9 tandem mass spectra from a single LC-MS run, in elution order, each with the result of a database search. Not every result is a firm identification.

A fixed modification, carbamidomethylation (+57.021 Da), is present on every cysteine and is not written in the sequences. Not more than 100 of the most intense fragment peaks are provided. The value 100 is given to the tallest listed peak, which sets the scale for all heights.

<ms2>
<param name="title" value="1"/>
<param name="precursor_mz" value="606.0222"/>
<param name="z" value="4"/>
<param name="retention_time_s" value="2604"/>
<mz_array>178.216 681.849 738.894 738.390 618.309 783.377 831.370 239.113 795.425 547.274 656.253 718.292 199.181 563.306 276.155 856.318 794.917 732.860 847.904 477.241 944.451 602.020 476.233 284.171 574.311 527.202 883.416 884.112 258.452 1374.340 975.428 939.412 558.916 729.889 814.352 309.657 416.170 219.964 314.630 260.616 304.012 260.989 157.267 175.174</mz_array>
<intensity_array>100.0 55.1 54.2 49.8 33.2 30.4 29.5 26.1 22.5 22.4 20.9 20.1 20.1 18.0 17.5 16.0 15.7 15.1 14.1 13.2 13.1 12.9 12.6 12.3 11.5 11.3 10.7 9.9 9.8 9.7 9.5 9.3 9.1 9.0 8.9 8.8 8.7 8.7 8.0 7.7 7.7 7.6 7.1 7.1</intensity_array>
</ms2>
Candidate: THCQEAETK(gg)TKDEMAAAEEK
Certainty: 0.70
Other contenders: THCQEAETKTK(gg)DEMAAAEEK, probability 0.30
The site of the modification is ambiguous.
Peak assignments (best match): 239.11 (b2); 276.16 (y2); 309.66 (y6²⁺); 476.23 (y4); 527.20 (b4); 547.27 (y5); 618.31 (y6); 656.25 (b5); 732.86 (y12²⁺); 783.38 (y13²⁺); 847.90 (y14²⁺); 856.32 (b7); 883.42 (y15²⁺); 939.41 (y16-NH3²⁺)

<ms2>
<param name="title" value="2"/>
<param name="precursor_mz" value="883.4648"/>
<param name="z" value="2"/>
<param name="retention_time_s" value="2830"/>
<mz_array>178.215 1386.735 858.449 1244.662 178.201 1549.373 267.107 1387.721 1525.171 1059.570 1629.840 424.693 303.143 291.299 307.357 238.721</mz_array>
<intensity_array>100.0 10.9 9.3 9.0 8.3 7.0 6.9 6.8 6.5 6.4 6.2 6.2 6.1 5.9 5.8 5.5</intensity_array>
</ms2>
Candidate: EHIAASVSIPSEK(gg)QR
Certainty: 0.90
Elemental formula: C74H124N24O26
Peak assignments: 267.11 (b2); 858.45 (y6); 1244.66 (y10); 1386.74 (y12)

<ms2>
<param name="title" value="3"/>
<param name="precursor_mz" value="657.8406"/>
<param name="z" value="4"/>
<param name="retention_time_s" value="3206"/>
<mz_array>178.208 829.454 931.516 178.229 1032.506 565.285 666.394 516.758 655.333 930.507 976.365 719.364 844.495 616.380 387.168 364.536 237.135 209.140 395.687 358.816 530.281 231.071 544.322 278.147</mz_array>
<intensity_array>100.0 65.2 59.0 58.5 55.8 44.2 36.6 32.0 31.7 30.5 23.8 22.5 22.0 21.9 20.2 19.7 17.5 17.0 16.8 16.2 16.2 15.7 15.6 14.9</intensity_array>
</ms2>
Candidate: HVLTSHIDEPPTQNQSDLLNK(gg)K
Certainty: 0.80
Other contenders: HVLTSHIDEPPTQNQSDLLNKK(gg), probability 0.10
The site of the modification is ambiguous.
Peak assignments (best match): 209.14 (a2); 237.14 (b2); 516.76 (b9²⁺); 565.29 (b10²⁺); 616.38 (y4); 655.33 (b12-H2O²⁺); 719.36 (b13-H2O²⁺); 844.50 (y6); 931.52 (y7); 1032.51 (b9)

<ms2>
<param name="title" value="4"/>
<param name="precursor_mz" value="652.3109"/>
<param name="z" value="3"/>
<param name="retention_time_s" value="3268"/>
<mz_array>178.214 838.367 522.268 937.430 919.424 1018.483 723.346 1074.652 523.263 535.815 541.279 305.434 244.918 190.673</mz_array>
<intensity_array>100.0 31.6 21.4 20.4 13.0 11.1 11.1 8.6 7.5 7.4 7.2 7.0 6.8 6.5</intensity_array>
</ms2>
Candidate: IEK(gg)MSSEVVDSNPYSR
Certainty: 0.90
Elemental formula: C81H131N23O31S
Peak assignments: 522.27 (y4); 723.35 (y6); 838.37 (y7); 919.42 (b7); 937.43 (y8); 1018.48 (b8)

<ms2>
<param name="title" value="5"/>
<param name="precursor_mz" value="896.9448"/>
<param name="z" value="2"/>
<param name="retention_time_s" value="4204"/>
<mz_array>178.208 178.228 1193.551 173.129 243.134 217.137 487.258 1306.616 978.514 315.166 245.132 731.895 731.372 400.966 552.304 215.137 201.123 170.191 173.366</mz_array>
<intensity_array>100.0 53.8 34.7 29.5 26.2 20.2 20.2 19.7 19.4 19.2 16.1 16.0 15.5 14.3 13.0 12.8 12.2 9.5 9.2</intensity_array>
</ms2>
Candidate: MILEIMQK(gg)EADETK
Certainty: 0.75
Other contenders: MILEIMQKEADETK(gg), probability 0.15
The site of the modification is ambiguous.
Peak assignments (best match): 217.14 (a2); 245.13 (b2); 487.26 (b4); 731.37 (b6); 1193.55 (y9); 1306.62 (y10)

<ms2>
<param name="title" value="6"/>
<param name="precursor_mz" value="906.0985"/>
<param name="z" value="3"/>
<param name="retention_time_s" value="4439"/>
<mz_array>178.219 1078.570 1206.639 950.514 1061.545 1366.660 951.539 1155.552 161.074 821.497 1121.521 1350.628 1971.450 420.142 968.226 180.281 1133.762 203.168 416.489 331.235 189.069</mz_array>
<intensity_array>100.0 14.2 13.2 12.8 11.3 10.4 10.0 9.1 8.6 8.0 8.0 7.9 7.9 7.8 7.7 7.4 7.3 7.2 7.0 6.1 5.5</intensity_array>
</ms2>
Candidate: GMISSSK(gg)TDDLTCQQEETFLLAK
Certainty: 0.90
Elemental formula: C113H186N30O43S2
Peak assignments: 161.07 (a2); 189.07 (b2); 331.24 (y3); 950.51 (y8); 1061.55 (y9-NH3); 1078.57 (y9); 1155.55 (y19-H2O²⁺); 1206.64 (y10); 1350.63 (b12); 1366.66 (y11)

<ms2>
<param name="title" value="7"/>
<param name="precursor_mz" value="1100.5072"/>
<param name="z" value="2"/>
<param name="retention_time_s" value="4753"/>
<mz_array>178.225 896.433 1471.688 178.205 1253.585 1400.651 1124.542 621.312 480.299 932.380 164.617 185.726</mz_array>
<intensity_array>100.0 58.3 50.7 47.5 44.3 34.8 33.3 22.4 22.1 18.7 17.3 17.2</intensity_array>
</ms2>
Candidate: DK(gg)NEQAFEEVFQNANFR
Certainty: 0.90
Elemental formula: C95H138N28O33
Peak assignments: 621.31 (y5); 896.43 (y7); 1124.54 (y9); 1253.59 (y10); 1400.65 (y11); 1471.69 (y12)

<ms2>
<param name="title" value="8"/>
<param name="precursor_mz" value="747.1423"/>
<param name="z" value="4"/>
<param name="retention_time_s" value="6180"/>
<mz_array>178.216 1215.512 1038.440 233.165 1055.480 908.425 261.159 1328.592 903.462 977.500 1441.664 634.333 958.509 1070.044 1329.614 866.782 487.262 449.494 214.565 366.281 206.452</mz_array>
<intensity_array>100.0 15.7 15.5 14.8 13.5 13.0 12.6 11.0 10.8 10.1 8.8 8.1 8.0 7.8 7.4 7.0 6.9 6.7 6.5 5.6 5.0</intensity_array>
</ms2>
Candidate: LFEPYVVHVLPHLLLCFGDGNQYVR
Certainty: 0.90
Elemental formula: C141H209N35O35S
Peak assignments: 233.17 (a2); 261.16 (b2); 487.26 (b4); 908.43 (y8); 1038.44 (y9-NH3); 1055.48 (y9); 1215.51 (y10); 1328.59 (y11); 1441.66 (y12)

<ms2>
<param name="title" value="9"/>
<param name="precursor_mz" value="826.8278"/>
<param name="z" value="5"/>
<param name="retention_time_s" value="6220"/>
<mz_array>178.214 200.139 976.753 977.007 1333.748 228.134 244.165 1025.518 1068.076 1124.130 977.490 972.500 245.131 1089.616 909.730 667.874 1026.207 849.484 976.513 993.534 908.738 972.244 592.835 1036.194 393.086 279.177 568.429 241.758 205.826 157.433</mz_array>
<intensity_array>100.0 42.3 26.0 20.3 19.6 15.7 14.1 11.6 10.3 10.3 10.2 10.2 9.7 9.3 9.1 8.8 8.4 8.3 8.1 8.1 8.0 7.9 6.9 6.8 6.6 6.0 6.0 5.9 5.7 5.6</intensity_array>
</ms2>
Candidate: NLGDVGEK(gg)ETETEVLLLEHDVPHQPFSQAVLSFLPK
Certainty: 0.60
Other contenders: something unlisted, probability 0.40
Peak assignments: 200.14 (a2); 228.13 (b2); 244.17 (y2); 1089.62 (y10); 1333.75 (y12)

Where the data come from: Source species: Homo sapiens. The digestion used trypsin. Setup: Orbitrap Fusion Lumos, HCD.